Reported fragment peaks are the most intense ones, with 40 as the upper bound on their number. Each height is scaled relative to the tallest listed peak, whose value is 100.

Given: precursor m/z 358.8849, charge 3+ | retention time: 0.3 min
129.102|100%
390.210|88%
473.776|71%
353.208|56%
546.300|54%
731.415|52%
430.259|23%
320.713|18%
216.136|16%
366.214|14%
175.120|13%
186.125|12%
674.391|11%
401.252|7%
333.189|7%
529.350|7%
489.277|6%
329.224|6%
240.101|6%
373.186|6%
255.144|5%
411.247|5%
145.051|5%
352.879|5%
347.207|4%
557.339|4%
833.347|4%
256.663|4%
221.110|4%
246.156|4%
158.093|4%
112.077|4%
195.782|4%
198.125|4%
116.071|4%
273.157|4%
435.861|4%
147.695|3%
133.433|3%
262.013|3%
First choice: KSKGKGVGSAR
Assignment confidence: firm
Not ruled out: nothing close
Modified residues: none | Formula: C44H83N17O14 | Calculated mass: 1073.6305 Da | Explained intensity: 72% | Cleavages seen: 10 of 10 | Species: Homo sapiens | Observed mass: 1073.633 Da | Order taken from the database: none
Matched peaks:
129.102|100% "?"
390.210|88% "y4"
473.776|71% "y10^2"
353.208|56% "parent-17^3"
546.300|54% "y6"
731.415|52% "y8"
430.259|23% "y9^2"
320.713|18% "?"
216.136|16% "b2"
366.214|14% "y8^2"
175.120|13% "y1"
186.125|12% "KG internal"
674.391|11% "y7"
401.252|7% "b4"
333.189|7% "y3"
529.350|7% "b5"
489.277|6% "y5"
329.224|6% "?"
240.101|6% "?"
373.186|6% "y4-17"
255.144|5% "SKG-18 internal"
411.247|5% "?"
145.051|5% "?"
352.879|5% "parent-18^3"
347.207|4% "?"
557.339|4% "?"
833.347|4% "?"
256.663|4% "b5-17^2"
221.110|4% "?"
246.156|4% "y2"
158.093|4% "y1-17"
112.077|4% "?"
195.782|4% "?"
198.125|4% "b2-18"
116.071|4% "?"
273.157|4% "SKG internal"
435.861|4% "?"
147.695|3% "?"
133.433|3% "?"
262.013|3% "?"

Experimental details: The biological source of the sample is Homo sapiens. Fragmentation type: HCD.